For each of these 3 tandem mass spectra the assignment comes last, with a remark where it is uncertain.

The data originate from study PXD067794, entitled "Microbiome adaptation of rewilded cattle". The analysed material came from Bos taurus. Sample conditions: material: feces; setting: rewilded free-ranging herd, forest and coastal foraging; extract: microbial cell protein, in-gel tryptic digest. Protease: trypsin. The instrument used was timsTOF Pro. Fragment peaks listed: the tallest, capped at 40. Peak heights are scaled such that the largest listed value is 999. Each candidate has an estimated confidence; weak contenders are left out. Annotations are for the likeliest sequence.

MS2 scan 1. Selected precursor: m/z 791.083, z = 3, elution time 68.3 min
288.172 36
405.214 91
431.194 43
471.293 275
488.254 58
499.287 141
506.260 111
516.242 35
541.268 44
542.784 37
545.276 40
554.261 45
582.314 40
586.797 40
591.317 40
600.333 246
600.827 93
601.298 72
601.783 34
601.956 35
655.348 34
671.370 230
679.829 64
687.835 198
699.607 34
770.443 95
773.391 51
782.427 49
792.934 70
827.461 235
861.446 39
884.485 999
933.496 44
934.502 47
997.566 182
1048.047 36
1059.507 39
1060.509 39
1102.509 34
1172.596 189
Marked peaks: 471.293 [y4] | 600.333 [y5 +E] | 671.370 [y6 +A] | 770.443 [y7 +V] | 827.461 [y8 +G] | 884.485 [y9 +G] | 997.566 [y10 +I] | 499.287 [y10++] | 933.496 [y17++] | 1048.047 [y19++ +QT] | 405.214 [b3 +LYQ] | 506.260 [b4 +T] | 1059.507 [b9] | 1172.596 [b10 +I] | 591.317 [y11-H2O++] | 488.254 [b4-H2O] | 431.194 [DIW[Oxidation] internal] | 554.261 [PNNID internal] | 1060.509 [b9 13C]
Best candidate: LYQTPNNIDIW[Oxidation]IGGVAEPLNK, probability 90%
Share of listed intensity explained: 74% | Bonds covered: 12 of 20 | Precursor neutral mass: 2370.227 Da

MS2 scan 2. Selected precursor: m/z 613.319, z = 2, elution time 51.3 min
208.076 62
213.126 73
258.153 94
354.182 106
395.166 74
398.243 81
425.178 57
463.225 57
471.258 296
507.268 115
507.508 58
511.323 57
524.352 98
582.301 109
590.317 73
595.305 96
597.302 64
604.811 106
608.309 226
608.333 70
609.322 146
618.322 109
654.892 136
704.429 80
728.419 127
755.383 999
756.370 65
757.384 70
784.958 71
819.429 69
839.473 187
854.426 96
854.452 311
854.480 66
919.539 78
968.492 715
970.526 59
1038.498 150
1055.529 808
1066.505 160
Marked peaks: 507.268 [y4] | 608.309 [y5 +T] | 755.383 [y6 +F] | 854.452 [y7 +V] | 968.492 [y8 +N] | 1055.529 [y9 +S] | 471.258 [b4] | 618.322 [b5 +F] | 1038.498 [y9-NH3] | 354.182 [b3-H2O] | 604.811 [parent-NH3++]
Best candidate: [Carbamidomethyl]-ISNVFTNAFR, probability 85%
Share of listed intensity explained: 61% | Bonds covered: 6 of 9 | Precursor neutral mass: 1224.623 Da

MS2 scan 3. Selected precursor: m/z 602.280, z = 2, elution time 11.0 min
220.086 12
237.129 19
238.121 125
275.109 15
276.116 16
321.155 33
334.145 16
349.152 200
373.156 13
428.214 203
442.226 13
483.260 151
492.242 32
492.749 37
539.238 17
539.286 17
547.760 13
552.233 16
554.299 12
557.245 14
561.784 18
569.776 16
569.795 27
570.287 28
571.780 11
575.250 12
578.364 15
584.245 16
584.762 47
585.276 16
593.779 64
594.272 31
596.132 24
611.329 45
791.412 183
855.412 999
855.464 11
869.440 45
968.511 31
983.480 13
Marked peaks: 611.329 [y5] | 855.412 [y7 +PM[Oxidation]] | 428.214 [y7++] | 983.480 [y8 +Q] | 492.242 [y8++] | 349.152 [b2 +[Carbamidomethyl]-YQ] | 321.155 [a2] | 570.287 [parent-CH4SO++] | 593.779 [parent-NH3++] | 373.156 [QPM[Oxidation] internal] | 492.749 [y8++ 13C]
Best candidate: [Carbamidomethyl]-YQPM[Oxidation]QPNPR, probability 80%
Precursor neutral mass: 1202.545 Da